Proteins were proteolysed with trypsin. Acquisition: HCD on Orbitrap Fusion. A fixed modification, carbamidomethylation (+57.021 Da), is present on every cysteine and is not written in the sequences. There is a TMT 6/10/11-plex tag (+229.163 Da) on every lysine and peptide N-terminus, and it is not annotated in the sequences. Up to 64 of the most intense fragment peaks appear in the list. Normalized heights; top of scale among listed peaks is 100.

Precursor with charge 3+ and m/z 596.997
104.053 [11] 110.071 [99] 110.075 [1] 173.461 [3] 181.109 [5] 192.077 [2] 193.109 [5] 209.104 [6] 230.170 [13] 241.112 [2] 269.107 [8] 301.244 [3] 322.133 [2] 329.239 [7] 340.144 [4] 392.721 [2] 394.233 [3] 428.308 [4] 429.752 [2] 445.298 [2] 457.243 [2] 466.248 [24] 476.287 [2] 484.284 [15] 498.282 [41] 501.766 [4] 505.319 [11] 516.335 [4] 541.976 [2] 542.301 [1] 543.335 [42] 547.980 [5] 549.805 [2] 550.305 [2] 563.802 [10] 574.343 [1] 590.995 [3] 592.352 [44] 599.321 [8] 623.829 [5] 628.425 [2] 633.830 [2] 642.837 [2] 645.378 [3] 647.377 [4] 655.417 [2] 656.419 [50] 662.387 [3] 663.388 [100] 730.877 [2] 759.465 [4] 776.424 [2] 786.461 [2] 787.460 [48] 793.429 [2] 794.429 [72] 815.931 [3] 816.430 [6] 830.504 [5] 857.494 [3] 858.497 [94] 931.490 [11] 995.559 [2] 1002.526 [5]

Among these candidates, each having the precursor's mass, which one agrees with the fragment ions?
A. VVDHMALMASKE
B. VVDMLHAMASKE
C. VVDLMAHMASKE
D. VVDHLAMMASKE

Answer: C
How many b and y ions match? 14 for A, 17 for B, 21 for C and 14 for D.

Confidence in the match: secure
Identified fragments:
immonium M: 104.053
immonium H: 110.071
int AH-CO: 181.109
int AH: 209.104
whole tag: 230.170
int HM-CO: 241.112
int HM: 269.107
a1: 301.244
b1: 329.239
int MAH: 340.144
b2: 428.308
int SK: 445.298
y6-H2O²⁺: 457.243
y6²⁺: 466.248
b7²⁺: 498.282
y7²⁺: 501.766
y2: 505.319
int ASK: 516.335
b3: 543.335
b8²⁺: 563.802
y3-H2O: 574.343
p-H2O³⁺: 590.995
y3: 592.352
b9²⁺: 599.321
y9²⁺: 623.829
a4: 628.425
b10-H2O²⁺: 633.830
b10²⁺: 642.837
y4-H2O: 645.378
int MASK: 647.377
b4: 656.419
y4: 663.388
y11²⁺: 730.877
a5: 759.465
y5-H2O: 776.424
b5: 787.460
y5: 794.429
a6: 830.504
b6: 858.497
y6: 931.490
b7: 995.559
y7: 1002.526